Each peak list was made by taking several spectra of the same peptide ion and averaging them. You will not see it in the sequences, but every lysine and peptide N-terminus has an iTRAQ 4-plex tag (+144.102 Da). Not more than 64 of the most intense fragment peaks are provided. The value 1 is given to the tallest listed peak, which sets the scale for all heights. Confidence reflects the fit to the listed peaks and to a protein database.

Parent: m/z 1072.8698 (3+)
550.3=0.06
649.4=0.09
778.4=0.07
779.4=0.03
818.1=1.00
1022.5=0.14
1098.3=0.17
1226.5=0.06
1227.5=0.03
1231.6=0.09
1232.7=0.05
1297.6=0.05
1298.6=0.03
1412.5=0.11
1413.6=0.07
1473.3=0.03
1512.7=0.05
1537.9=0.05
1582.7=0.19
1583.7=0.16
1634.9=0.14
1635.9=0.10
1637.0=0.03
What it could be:
  EFEVEEDGFADVAPPKEQSFSADLK - 90%
Mods: only the fixed ones
Bond coverage: 9 of 24
Protein match: RNA-binding protein CP29B, chloroplastic (CP29B, Q9ZUU4)
Residues the ladder does not order: E1-E3, E6-D7, G8-F9, V12-A13, P15-K25
Annotation:
550.3=0.06 [b(3)]
649.4=0.09 [b(4)]
778.4=0.07 [b(5)]
779.4=0.03 [b(5)+i]
818.1=1.00 [y(12)^2]
1022.5=0.14 [b(7)]
1098.3=0.17 [y(18)^2]
1226.5=0.06 [b(9)]
1227.5=0.03 [b(9)+i]
1231.6=0.09 [n/a]
1232.7=0.05 [n/a]
1297.6=0.05 [b(10)]
1298.6=0.03 [b(10)+i]
1412.5=0.11 [b(11)]
1413.6=0.07 [b(11)+i]
1473.3=0.03 [n/a]
1512.7=0.05 [n/a]
1537.9=0.05 [y(11)]
1582.7=0.19 [b(13)]
1583.7=0.16 [b(13)+i]
1634.9=0.14 [y(12)]
1635.9=0.10 [y(12)+i]
1637.0=0.03 [n/a]

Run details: In terms of species, the sample is from Arabidopsis thaliana. The method of fragmentation was CID. Low-resolution MS/MS; allow 0.5 m/z on fragment masses.